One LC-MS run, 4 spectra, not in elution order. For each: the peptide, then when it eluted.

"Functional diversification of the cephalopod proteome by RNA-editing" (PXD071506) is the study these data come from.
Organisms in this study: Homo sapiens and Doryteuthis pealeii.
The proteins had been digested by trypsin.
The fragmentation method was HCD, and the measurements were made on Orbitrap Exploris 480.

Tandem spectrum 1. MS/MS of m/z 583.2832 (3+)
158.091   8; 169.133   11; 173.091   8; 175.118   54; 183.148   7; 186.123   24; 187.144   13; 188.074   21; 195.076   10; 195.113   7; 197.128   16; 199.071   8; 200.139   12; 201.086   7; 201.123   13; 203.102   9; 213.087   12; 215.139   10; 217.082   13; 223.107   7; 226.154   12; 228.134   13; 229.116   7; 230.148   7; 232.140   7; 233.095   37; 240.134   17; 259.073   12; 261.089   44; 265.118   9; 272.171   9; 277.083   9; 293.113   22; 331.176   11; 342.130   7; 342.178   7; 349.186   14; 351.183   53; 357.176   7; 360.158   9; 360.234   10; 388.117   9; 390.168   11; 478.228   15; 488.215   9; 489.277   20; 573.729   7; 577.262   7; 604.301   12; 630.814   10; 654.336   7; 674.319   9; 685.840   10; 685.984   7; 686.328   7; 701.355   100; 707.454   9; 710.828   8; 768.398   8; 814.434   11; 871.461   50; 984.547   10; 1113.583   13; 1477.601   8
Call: MEVQM[Oxidation]EIGLPDEKGR 99%
Interpreted peaks:
701.355,y_6+
175.118,y_1+
351.183,y_6++
871.461,y_8+
261.089,b_2+
233.095,a_2+
186.123,int KG
489.277,y_4+
228.134,int VQ
1113.583,y_10+
201.123,int EV-CO
604.301,y_5+
259.073,int M[Oxidation]E-H2O
200.139,int VQ-CO
213.087,int PD
814.434,y_7+
390.168,int M[Oxidation]EI
630.814,y_11++
984.547,y_9+
685.840,y_12-H2O++
360.234,y_3+
277.083,int M[Oxidation]E
360.158,b_3+
488.215,b_4+
158.091,y_1-NH3+
686.328,y_12-NH3++
342.178,y_6-H2O++
342.130,int PDE
357.176,int EVQ
229.116,int EV
232.140,y_2+
Recorded at 59.6 min

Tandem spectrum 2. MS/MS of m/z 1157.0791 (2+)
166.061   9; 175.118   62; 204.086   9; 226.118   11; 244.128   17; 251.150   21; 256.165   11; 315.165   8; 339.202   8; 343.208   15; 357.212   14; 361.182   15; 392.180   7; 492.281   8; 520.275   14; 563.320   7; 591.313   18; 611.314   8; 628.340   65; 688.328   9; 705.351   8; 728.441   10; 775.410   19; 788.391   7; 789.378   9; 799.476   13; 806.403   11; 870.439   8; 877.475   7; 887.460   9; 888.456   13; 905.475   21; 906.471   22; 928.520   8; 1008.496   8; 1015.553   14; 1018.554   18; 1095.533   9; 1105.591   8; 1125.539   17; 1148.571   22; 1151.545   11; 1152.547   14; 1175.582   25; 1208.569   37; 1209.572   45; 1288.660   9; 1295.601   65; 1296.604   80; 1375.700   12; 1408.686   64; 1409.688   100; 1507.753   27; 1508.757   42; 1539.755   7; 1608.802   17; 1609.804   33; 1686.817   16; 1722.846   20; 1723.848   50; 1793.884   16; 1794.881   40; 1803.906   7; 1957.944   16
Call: KDLYANTVLSGGSTMFPGIADR 99%
Interpreted peaks:
1409.688,y_14+ isotope
1296.604,y_13+ isotope
1295.601,y_13+
628.340,y_6+
1408.686,y_14+
175.118,y_1+
1209.572,y_12+ isotope
1508.757,y_15+ isotope
1208.569,y_12+
1609.804,y_16+ isotope
1507.753,y_15+
1148.571,precursor-NH3++
906.471,b_8+ isotope
905.475,b_8+
1722.846,y_17+
775.410,y_7+
1018.554,b_9+
591.313,b_5+
244.128,b_2+
1608.802,y_16+
1793.884,y_18+
361.182,y_3+
1152.547,y_11+ isotope
357.212,b_3+
520.275,b_4+
226.118,b_2-H2O+
1151.545,y_11+
806.403,b_7+
688.328,b_6-NH3+
789.378,b_7-NH3+
1288.660,b_13-H2O+
887.460,b_8-H2O+
315.165,int NTV
611.314,y_6-NH3+
705.351,b_6+
339.202,b_3-H2O+
1105.591,b_10+
492.281,a_4+
877.475,a_8+
392.180,int DLY
563.320,a_5+
788.391,b_7-H2O+
Recorded at 87.9 min

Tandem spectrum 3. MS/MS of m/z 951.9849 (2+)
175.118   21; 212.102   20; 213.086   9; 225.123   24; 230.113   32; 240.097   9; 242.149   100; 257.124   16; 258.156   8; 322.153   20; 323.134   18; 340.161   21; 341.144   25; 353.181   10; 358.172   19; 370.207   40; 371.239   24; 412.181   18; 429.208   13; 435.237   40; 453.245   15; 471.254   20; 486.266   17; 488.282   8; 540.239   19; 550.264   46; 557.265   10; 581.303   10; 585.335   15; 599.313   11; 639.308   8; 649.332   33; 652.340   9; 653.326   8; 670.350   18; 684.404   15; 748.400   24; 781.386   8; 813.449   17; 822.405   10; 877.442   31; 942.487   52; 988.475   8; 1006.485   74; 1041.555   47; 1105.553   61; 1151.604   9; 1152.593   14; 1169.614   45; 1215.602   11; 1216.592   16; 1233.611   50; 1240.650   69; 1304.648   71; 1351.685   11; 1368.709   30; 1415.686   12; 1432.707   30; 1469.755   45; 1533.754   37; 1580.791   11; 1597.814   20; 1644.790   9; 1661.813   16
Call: LQQTQAQVEEVVDIM[Oxidation]R 99%
Interpreted peaks:
242.149,b_2+
1006.485,y_8+
1304.648,y_11+
1240.650,y_11-CH4SO+
1105.553,y_9+
942.487,y_8-CH4SO+
1233.611,y_10+
1041.555,y_9-CH4SO+
550.264,y_4+
1169.614,y_10-CH4SO+
1469.755,y_13-CH4SO+
370.207,b_3+
435.237,y_3+
1533.754,y_13+
649.332,y_5+
230.113,int QT
877.442,y_7+
1432.707,y_12+
1368.709,y_12-CH4SO+
371.239,y_3-CH4SO+
225.123,b_2-NH3+
748.400,y_6+
340.161,int QQT-H2O
175.118,y_1+
1597.814,y_14-CH4SO+
471.254,b_4+
322.153,y_2+
212.102,int QT-H2O
358.172,int QQT
670.350,b_6+
486.266,y_4-CH4SO+
813.449,y_7-CH4SO+
1661.813,y_14+
1216.592,y_10-NH3+
257.124,int QQ
453.245,b_4-H2O+
585.335,y_5-CH4SO+
684.404,y_6-CH4SO+
429.208,int QTQA
1415.686,y_12-NH3+
1215.602,y_10-H2O+
599.313,b_5+
822.405,y_14-H2O++
581.303,b_5-H2O+
353.181,b_3-NH3+
652.340,b_6-H2O+
1644.790,y_14-NH3+
781.386,b_7-NH3+
653.326,b_6-NH3+
988.475,y_8-H2O+
258.156,y_2-CH4SO+
Recorded at 71.1 min

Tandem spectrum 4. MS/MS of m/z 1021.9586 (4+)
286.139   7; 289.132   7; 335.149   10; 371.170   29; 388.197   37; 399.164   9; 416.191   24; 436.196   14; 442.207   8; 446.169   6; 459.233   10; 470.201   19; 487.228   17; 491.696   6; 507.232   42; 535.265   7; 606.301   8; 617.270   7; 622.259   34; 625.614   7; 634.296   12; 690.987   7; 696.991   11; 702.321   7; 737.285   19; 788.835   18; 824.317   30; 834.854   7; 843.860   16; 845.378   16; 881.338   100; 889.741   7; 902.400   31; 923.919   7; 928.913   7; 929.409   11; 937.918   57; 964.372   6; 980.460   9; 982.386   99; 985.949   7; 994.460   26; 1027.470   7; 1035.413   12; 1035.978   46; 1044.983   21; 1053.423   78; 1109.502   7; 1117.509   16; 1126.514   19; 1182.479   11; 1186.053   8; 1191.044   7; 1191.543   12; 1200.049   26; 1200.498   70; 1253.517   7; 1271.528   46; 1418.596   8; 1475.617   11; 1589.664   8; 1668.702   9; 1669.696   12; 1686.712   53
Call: DGIC[Carbamidomethyl]KQTFTGHESDINAITYFPNGFAFATGSDDATC[Carbamidomethyl]R 99%
Interpreted peaks:
881.338,y_8+
982.386,y_9+
1053.423,y_10+
1200.498,y_11+
937.918,b_17++
1686.712,y_16+
1271.528,y_12+
1035.978,b_19-H2O++
507.232,y_4+
622.259,y_5+
902.400,b_16++
824.317,y_7+
1200.049,b_21++
994.460,b_18++
416.191,int FPNG
1044.983,b_19++
737.285,y_6+
1126.514,b_20++
788.835,b_14++
487.228,int PNGFA
845.378,b_15++
1117.509,b_20-H2O++
843.860,y_16++
436.196,y_3+
1035.413,y_10-H2O+
1669.696,y_16-NH3+
634.296,int PNGFAF
1191.543,b_21-NH3++
696.991,b_19+++
1182.479,y_11-H2O+
1475.617,y_14+
929.409,b_17-NH3++
459.233,int GIC[Carbamidomethyl]K
335.149,y_2+
1668.702,y_16-H2O+
1589.664,y_15+
1418.596,y_13+
289.132,int C[Carbamidomethyl]K
889.741,b_24+++
928.913,b_17-H2O++
702.321,b_6+
1253.517,y_12-H2O+
286.139,b_3+
834.854,y_16-H2O++
625.614,b_17+++
1191.044,b_21-H2O++
985.949,b_18-NH3++
964.372,y_9-H2O+
491.696,y_9++
446.169,b_4+
Recorded at 89.3 min